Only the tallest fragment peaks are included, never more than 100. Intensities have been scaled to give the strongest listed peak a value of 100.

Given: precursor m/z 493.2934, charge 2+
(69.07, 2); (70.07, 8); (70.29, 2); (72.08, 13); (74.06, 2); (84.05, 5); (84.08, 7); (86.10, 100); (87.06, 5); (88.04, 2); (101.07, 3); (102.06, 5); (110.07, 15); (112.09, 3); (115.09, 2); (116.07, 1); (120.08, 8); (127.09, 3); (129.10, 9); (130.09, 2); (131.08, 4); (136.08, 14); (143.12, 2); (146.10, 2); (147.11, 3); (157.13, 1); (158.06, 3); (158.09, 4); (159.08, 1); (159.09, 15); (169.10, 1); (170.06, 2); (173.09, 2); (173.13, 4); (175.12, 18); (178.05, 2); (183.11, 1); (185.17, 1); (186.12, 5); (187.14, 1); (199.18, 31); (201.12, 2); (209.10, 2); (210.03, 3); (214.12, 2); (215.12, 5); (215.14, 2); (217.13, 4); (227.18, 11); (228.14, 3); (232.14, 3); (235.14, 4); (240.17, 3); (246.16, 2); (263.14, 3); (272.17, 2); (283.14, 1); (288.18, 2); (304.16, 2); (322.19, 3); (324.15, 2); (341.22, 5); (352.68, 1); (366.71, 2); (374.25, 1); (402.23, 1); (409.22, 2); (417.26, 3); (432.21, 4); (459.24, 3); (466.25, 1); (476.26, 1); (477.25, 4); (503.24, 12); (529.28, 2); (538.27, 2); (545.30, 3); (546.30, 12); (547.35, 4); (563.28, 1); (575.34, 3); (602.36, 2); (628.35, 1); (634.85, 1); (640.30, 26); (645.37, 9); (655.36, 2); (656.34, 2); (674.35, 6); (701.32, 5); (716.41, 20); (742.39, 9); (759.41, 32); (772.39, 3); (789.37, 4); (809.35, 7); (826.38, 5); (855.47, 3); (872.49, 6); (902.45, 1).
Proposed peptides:
#1 ILNVEK[Carbamyl]AR (90%)
Monoisotopic mass: 984.5716 Da
Error: +0.6 ppm
Intensity explained: 49%
Bond coverage: 7 of 7
Observed mass: 984.572 Da
Ions assigned: 72.08 immonium V | 84.05 immonium E-H2O | 86.10 immonium L/I | 87.06 immonium N | 102.06 immonium E | 112.09 immonium R-NH3 | 158.09 y(1)-NH3 | 175.12 y(1) | 186.12 int(NV-CO) | 199.18 a(2) | 214.12 int(NV) | 227.18 b(2) | 228.14 int(LN) | 246.16 y(2) | 341.22 b(3) | 417.26 y(3) | 529.28 y(4)-NH3 | 546.30 y(4) | 628.35 y(5)-NH3 | 645.37 y(5) | 742.39 y(6)-NH3 | 759.41 y(6) | 855.47 y(7)-NH3 | 872.49 y(7)

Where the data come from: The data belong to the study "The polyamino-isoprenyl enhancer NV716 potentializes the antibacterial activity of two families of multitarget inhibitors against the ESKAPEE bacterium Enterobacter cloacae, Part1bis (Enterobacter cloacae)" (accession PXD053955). The sample is from Enterobacter cloacae. Sample conditions: strain: ATCC 23355; material: cell lysate; extract: streptavidin enrichment of click-labelled proteins. Proteolysis: trypsin. Acquired on Q Exactive Plus. Multiply charged fragments may be listed at their singly charged m/z, since the data were charge-deconvoluted.